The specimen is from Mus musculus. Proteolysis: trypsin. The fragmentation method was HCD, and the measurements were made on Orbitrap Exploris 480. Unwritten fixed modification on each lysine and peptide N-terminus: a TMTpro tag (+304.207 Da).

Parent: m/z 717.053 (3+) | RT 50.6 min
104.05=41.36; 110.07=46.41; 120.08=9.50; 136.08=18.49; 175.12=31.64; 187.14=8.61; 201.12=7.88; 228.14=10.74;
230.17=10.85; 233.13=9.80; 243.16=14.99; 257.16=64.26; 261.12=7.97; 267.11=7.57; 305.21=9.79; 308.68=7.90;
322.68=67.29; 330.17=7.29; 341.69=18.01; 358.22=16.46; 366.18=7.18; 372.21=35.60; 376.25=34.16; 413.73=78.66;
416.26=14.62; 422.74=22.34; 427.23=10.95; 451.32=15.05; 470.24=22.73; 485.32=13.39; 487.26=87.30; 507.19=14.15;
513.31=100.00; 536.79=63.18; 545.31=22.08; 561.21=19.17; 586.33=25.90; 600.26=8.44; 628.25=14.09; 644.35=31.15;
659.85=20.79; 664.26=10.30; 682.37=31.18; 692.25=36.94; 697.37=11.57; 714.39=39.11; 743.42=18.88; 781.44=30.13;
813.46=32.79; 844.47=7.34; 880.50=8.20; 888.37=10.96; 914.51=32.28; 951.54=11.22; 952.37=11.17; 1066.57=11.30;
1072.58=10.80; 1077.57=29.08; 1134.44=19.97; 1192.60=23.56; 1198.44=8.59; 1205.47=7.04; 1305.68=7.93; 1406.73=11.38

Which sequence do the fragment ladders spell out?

A precursor at m/z 717.053 with charge 3+ means a neutral mass of 2148.137 Da.

Start at 19.018 (water plus a proton) and follow the y series from the C-terminus:
y1 175.12: +156.10 = R
y? 487.26: +312.14 = a gap, not read here
y? 586.33: +99.07 = V
y? 714.39: +128.06 = Q
y? 813.46: +99.07 = V
y? 914.51: +101.05 = T
y? 1077.57: +163.06 = Y
y? 1192.60: +115.03 = D
y? 1305.68: +113.08 = L/I
y? 1406.73: +101.05 = T
From the final y ion to the full peptide (MH+): 742.41 = a gap, not read here

From the N-terminus, the b series, with one proton (1.007) as its origin:
b1 376.25: +375.24 = A with the terminal +304.21
b2 513.31: +137.06 = H
b3 644.35: +131.04 = M
b4 743.42: +99.07 = V
b5 844.47: +101.05 = T
b7 1072.58: +228.11 = a gap that may be D + L/I, or E + V, or M + P (this step gives no order)

These singly charged ions give only part of the sequence: AHMVTLDYTVQV[gap 312.14]R. I and L are not distinguished.

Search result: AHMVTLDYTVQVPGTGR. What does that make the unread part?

- PGTG: calculated 312.143, observed 312.14
Calculated mass 2148.132 Da; observed 2148.137 Da.

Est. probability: 0.99
Interpreted peaks:
104.05	Imm-M
110.07	Imm-H
136.08	Imm-Y
175.12	y1
201.12	int(VT)
228.14	int(VQ)
257.16	b2++
305.21	intact tag
322.68	b3++
330.17	int(TLD)
372.21	b4++
376.25	b1
413.73	b5-H2O++
422.74	b5++
470.24	y5-NH3
485.32	a2
487.26	y5
513.31	b2
536.79	b7++
586.33	y6
644.35	b3
659.85	b9-H2O++
697.37	y7-NH3
714.39	y7
743.42	b4
813.46	y8
844.47	b5
914.51	y9
1072.58	b7
1077.57	y10
1192.60	y11
1305.68	y12
1406.73	y13